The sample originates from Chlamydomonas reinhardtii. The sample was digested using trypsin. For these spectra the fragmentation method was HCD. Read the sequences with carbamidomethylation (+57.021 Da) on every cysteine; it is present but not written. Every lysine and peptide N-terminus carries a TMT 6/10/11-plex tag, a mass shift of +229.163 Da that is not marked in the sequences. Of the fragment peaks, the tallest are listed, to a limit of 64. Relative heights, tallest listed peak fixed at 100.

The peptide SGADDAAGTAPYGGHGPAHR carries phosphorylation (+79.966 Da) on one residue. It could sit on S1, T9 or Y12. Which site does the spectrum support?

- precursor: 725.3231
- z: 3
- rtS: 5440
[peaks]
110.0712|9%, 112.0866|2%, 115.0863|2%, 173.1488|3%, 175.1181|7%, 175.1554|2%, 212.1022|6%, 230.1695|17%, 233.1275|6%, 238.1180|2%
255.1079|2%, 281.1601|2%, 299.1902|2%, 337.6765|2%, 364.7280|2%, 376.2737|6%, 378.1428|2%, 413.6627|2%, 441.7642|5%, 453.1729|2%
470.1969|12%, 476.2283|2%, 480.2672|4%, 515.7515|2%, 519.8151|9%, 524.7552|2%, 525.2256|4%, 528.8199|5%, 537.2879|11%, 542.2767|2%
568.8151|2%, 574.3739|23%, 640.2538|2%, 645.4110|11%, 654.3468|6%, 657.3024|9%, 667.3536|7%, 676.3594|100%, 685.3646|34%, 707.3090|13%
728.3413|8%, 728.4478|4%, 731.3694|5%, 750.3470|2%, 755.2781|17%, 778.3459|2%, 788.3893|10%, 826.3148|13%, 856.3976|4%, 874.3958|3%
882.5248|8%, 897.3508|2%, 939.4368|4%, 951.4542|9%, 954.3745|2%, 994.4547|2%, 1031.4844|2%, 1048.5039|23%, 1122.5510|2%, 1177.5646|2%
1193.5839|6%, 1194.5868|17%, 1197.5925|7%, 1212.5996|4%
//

The modified residue is S1: S(ph)GADDAAGTAPYGGHGPAHR. The modification must be on S1, not on T9, to fit b3 at 525.2256, b5 at 755.2781 and b6 at 826.3148. On the basis of b5 at 755.2781, b6 at 826.3148 and y10 at 1048.5039, the site that fits is S1, not Y12.

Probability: 99%
Ions assigned: 175.1181 = y1, 480.2672 = y4, 537.2879 = y5, 337.6765 = y6++, 731.3694 = y7, 788.3893 = y8, 951.4542 = y9, 476.2283 = y9++, 1048.5039 = y10, 524.7552 = y10++, 525.2256 = b3, 640.2538 = b4, 755.2781 = b5, 826.3148 = b6, 897.3508 = b7, 954.3745 = b8, 1031.4844 = y10-NH3, 542.2767 = b4-H3PO4, 657.3024 = b5-H3PO4, 728.3413 = b6-H3PO4, 856.3976 = b8-H3PO4, 110.0712 = imm H, 112.0866 = imm R-NH3, 230.1695 = intact tag